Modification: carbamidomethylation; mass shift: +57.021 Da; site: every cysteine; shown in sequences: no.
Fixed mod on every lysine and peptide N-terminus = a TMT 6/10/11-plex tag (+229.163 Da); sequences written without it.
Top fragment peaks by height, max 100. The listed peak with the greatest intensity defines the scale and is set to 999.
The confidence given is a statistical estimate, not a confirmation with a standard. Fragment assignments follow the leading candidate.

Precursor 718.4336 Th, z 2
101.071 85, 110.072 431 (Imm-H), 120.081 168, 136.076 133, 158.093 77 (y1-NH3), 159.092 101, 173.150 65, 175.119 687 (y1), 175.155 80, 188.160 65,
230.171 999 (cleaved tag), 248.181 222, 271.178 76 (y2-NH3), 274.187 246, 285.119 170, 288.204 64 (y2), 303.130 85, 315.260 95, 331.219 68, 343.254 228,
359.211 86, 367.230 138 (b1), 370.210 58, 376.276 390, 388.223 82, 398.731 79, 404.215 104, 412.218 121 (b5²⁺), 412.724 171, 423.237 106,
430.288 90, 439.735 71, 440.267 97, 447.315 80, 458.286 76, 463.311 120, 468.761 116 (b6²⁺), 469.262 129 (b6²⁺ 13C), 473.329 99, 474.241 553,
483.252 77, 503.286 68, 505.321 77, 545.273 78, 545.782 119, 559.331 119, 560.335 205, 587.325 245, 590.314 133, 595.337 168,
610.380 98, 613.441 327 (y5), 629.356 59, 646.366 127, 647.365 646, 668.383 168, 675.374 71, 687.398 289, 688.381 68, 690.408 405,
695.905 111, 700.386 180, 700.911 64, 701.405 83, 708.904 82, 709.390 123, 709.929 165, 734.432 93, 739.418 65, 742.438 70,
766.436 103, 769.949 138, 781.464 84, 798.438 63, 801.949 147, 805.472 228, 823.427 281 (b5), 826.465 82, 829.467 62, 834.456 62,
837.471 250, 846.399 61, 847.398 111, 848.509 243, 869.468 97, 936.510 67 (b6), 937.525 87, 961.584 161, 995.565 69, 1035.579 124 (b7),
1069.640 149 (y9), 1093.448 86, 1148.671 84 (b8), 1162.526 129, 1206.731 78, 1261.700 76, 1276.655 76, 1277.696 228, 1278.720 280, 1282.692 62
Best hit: HNNLDLVIIR - 0.99
Calculated mass: 1434.8510 Da
Precursor mass error: +1.2 ppm
Cleavages seen: 6 of 9
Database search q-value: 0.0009
Protein match: Isocitrate dehydrogenase [NAD] subunit beta, mitochondrial (Idh3B, Q68FX0)
Measured neutral mass: 1434.853 Da
Looks chimeric with: LCSPCWEVR (2+), giving y2 274.187, b2 503.286, b3 590.314, y6 846.399, b5 847.398, b7 1162.526

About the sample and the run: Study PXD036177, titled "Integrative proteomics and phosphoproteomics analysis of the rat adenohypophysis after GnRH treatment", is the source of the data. Organism of origin: Rattus norvegicus. The sample was digested using trypsin. Precursors were fragmented using HCD; instrument: Q Exactive HF.